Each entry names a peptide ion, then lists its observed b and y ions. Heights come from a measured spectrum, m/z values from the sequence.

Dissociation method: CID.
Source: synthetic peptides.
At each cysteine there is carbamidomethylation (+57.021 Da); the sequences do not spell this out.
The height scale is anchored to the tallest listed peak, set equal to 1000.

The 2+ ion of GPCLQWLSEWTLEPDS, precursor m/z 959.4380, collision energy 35
1) 315.1122=28 (b3)
2) 318.1296=716 (y3)
3) 428.1962=43 (b4)
4) 447.1722=421 (y4)
5) 556.2548=298 (b5)
6) 560.2562=15 (y5)
7) 661.3039=64 (y6)
8) 742.3341=355 (b6)
9) 847.3832=98 (y7)
10) 855.4182=1000 (b7)
11) 942.4502=632 (b8)
12) 976.4258=67 (y8)
13) 1063.4579=312 (y9)
14) 1071.4928=458 (b9)
15) 1176.5419=209 (y10)
16) 1257.5721=79 (b10)
17) 1358.6198=12 (b11)
18) 1362.6212=160 (y11)
19) 1471.7039=431 (b12)
20) 1490.6798=22 (y12)
21) 1600.7465=659 (b13)
22) 1697.7992=5 (b14)

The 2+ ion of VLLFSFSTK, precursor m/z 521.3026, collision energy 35
1) 147.1128=1 (y1)
2) 213.1598=295 (b2)
3) 248.1605=7 (y2)
4) 326.2438=112 (b3)
5) 335.1925=63 (y3)
6) 415.2263=79 (y7++)
7) 471.7684=26 (y8++)
8) 473.3122=62 (b4)
9) 482.2609=81 (y4)
10) 560.3442=35 (b5)
11) 569.2930=157 (y5)
12) 707.4127=43 (b6)
13) 716.3614=350 (y6)
14) 794.4447=6 (b7)
15) 829.4454=1000 (y7)
16) 895.4924=14 (b8)
17) 942.5295=39 (y8)

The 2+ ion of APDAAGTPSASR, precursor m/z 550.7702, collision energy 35
1) 169.0972=21 (b2)
2) 175.1190=6 (y1)
3) 262.1510=19 (y2)
4) 284.1241=249 (b3)
5) 333.1881=14 (y3)
6) 338.1747=10 (y7++)
7) 355.1612=205 (b4)
8) 409.2118=10 (y9++)
9) 420.2201=17 (y4)
10) 426.1983=287 (b5)
11) 483.2198=67 (b6)
12) 515.2516=397 (y11++)
13) 517.2729=703 (y5)
14) 584.2675=125 (b7)
15) 618.3206=183 (y6)
16) 675.3420=1000 (y7)
17) 681.3203=3 (b8)
18) 746.3792=466 (y8)
19) 768.3522=4 (b9)
20) 817.4163=154 (y9)
21) 839.3893=10 (b10)
22) 926.4214=5 (b11)
23) 932.4432=169 (y10)
24) 1029.4960=3 (y11)

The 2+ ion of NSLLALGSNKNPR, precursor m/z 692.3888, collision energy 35
1) 202.0822=16 (b2)
2) 272.1717=114 (y2)
3) 315.1663=242 (b3)
4) 358.1959=6 (y6++)
5) 386.2146=187 (y3)
6) 428.2504=75 (b4)
7) 443.2487=25 (y8++)
8) 478.7672=84 (y9++)
9) 499.2875=122 (b5)
10) 514.3096=60 (y4)
11) 556.8066=6 (b11++)
12) 591.8513=204 (y11++)
13) 612.3715=63 (b6)
14) 628.3525=113 (y5)
15) 635.3673=71 (y12++)
16) 669.3930=31 (b7)
17) 715.3846=186 (y6)
18) 756.4250=34 (b8)
19) 772.4060=1000 (y7)
20) 870.4680=13 (b9)
21) 885.4901=537 (y8)
22) 956.5272=552 (y9)
23) 998.5629=87 (b10)
24) 1069.6113=228 (y10)
25) 1112.6058=110 (b11)
26) 1182.6953=16 (y11)
27) 1209.6586=15 (b12)

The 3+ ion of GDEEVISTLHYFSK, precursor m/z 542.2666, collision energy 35
1) 173.0557=108 (b2)
2) 191.1103=3 (y3++)
3) 234.1448=8 (y2)
4) 302.0983=56 (b3)
5) 341.1714=31 (y5++)
6) 381.2133=10 (y3)
7) 397.7134=28 (y6++)
8) 431.1409=73 (b4)
9) 448.2372=125 (y7++)
10) 491.7533=712 (y8++)
11) 530.2093=481 (b5)
12) 548.2953=131 (y9++)
13) 597.8295=689 (y10++)
14) 622.7933=4 (b11++)
15) 643.2933=99 (b6)
16) 662.3508=417 (y11++)
17) 681.3355=58 (y5)
18) 696.3275=10 (b12++)
19) 726.8721=1000 (y12++)
20) 730.3254=46 (b7)
21) 739.8436=11 (b13++)
22) 784.3856=5 (y13++)
23) 794.4196=9 (y6)
24) 831.3730=6 (b8)
25) 895.4672=24 (y7)
26) 944.4571=2 (b9)
27) 982.4993=19 (y8)
28) 1095.5834=3 (y9)
29) 1194.6517=2 (y10)

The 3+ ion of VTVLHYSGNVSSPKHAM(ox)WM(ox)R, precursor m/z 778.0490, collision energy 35
1) 275.6710=15 (b5++)
2) 300.1918=46 (b3)
3) 328.1382=4 (y4++)
4) 357.2027=18 (b6++)
5) 413.2758=72 (b4)
6) 429.2294=44 (b8++)
7) 432.1862=98 (y6++)
8) 486.2509=37 (b9++)
9) 496.2337=40 (y7++)
10) 508.2337=25 (y3)
11) 535.7851=23 (b10++)
12) 544.7601=78 (y8++)
13) 550.3348=239 (b5)
14) 579.3011=38 (b11++)
15) 588.2761=189 (y9++)
16) 655.2690=55 (y4)
17) 671.3435=40 (b13++)
18) 681.3263=56 (y11++)
19) 713.3981=262 (b6)
20) 726.3062=120 (y5)
21) 735.3910=442 (b14++)
22) 766.8585=292 (y13++)
23) 800.4301=85 (b7)
24) 803.9205=41 (b15++)
25) 810.3745=501 (y14++)
26) 839.4390=100 (b16++)
27) 857.4516=21 (b8)
28) 863.3651=106 (y6)
29) 891.9061=1000 (y15++)
30) 912.9567=33 (b17++)
31) 971.4945=21 (b9)
32) 991.4601=10 (y7)
33) 1005.9963=19 (b18++)
34) 1016.9777=156 (y17++)
35) 1066.5118=109 (y18++)
36) 1070.5629=63 (b10)
37) 1079.5140=81 (b19++)
38) 1088.5128=72 (y8)
39) 1117.0356=26 (y19++)
40) 1157.5950=59 (b11)
41) 1175.5448=31 (y9)
42) 1244.6270=30 (b12)
43) 1262.5769=26 (y10)
44) 1341.6797=2 (b13)
45) 1532.7097=2 (y13)
46) 1619.7417=2 (y14)

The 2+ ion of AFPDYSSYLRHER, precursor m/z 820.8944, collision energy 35
1) 304.1616=19 (y2)
2) 316.1656=6 (b3)
3) 431.1925=15 (b4)
4) 437.2381=22 (y6++)
5) 441.2205=82 (y3)
6) 524.2701=18 (y8++)
7) 594.2559=19 (b5)
8) 597.3216=114 (y4)
9) 600.7878=9 (b10++)
10) 605.8018=1000 (y9++)
11) 663.3153=26 (y10++)
12) 669.3173=17 (b11++)
13) 710.4056=20 (y5)
14) 711.8417=254 (y11++)
15) 768.3199=20 (b7)
16) 785.3759=107 (y12++)
17) 873.4689=18 (y6)
18) 931.3832=5 (b8)
19) 960.5010=7 (y7)
20) 1044.4673=6 (b9)
21) 1047.5330=11 (y8)
22) 1200.5684=68 (b10)
23) 1210.5963=5 (y9)
24) 1325.6233=5 (y10)
25) 1337.6273=35 (b11)
26) 1422.6760=12 (y11)
27) 1466.6699=118 (b12)

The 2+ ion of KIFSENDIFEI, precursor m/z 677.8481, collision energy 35
1) 242.1863=11 (b2)
2) 261.1445=66 (y2)
3) 303.1683=3 (b5++)
4) 360.1898=1 (b6++)
5) 389.2547=60 (b3)
6) 408.2129=178 (y3)
7) 474.2453=9 (b8++)
8) 476.2867=23 (b4)
9) 521.2970=23 (y4)
10) 547.7795=60 (b9++)
11) 605.3293=78 (b5)
12) 612.3008=1000 (b10++)
13) 636.3239=18 (y5)
14) 719.3723=41 (b6)
15) 750.3668=34 (y6)
16) 834.3992=45 (b7)
17) 879.4094=11 (y7)
18) 947.4833=468 (b8)
19) 966.4415=106 (y8)
20) 1094.5516=495 (b9)
21) 1113.5099=31 (y9)
22) 1223.5942=142 (b10)

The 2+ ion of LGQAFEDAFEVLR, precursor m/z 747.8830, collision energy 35
1) 288.2030=188 (y2)
2) 299.1714=168 (b3)
3) 370.2085=147 (b4)
4) 387.2714=197 (y3)
5) 425.2269=6 (y7++)
6) 516.3140=310 (y4)
7) 517.2769=227 (b5)
8) 563.2824=14 (y9++)
9) 598.8010=20 (y10++)
10) 646.3195=157 (b6)
11) 662.8303=581 (y11++)
12) 663.3824=581 (y5)
13) 691.3409=116 (y12++)
14) 734.4196=308 (y6)
15) 761.3464=68 (b7)
16) 832.3835=134 (b8)
17) 849.4465=605 (y7)
18) 978.4891=1000 (y8)
19) 979.4520=326 (b9)
20) 1108.4945=143 (b10)
21) 1125.5575=922 (y9)
22) 1196.5946=512 (y10)
23) 1207.5630=216 (b11)
24) 1320.6471=151 (b12)
25) 1324.6532=6 (y11)
26) 1381.6747=12 (y12)